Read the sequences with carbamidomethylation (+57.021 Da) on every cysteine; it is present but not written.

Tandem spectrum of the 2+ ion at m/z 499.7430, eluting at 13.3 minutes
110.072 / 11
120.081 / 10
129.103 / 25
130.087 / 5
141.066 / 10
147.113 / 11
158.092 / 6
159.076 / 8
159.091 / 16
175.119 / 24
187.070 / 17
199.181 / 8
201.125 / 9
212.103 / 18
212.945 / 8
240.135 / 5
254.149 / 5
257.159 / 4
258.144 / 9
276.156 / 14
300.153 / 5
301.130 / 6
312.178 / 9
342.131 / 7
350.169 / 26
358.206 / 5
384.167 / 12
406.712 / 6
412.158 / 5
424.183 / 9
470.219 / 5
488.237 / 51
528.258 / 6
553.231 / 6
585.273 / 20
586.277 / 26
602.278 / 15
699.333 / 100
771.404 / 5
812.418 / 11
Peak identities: 147.113 is y1; 276.156 is y2; 488.237 is y4; 602.278 is y5; 699.333 is y6; 350.169 is y6 2+; 812.418 is y7; 406.712 is y7 2+; 187.070 is b2; 300.153 is b3; 129.103 is y1-H2O; 130.087 is y1-NH3; 258.144 is y2-H2O; 159.076 is a2; 212.103 is internal PN; 342.131 is internal PDE; 424.183 is internal PNPD
Shortlist:
#1 ADLPNPDEK [0.99]
Mods: none
Calculated mass: 997.4716 Da
Precursor error: -0.2 ppm
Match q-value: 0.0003
Protein match: Uncharacterized protein LOC322379 precursor (tfpil, E7FAB1)
Residues: 154-162
Taxon: Danio rerio
Cleavage: one end was not made by the enzyme

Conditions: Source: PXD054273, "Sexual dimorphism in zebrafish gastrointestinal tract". Material from Danio rerio was analysed. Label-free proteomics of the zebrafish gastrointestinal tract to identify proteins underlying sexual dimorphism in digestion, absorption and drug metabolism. Recorded for this sample: material: gastrointestinal tract. Peptides were produced with trypsin as the protease. Spectra were recorded on Q Exactive HF using HCD fragmentation.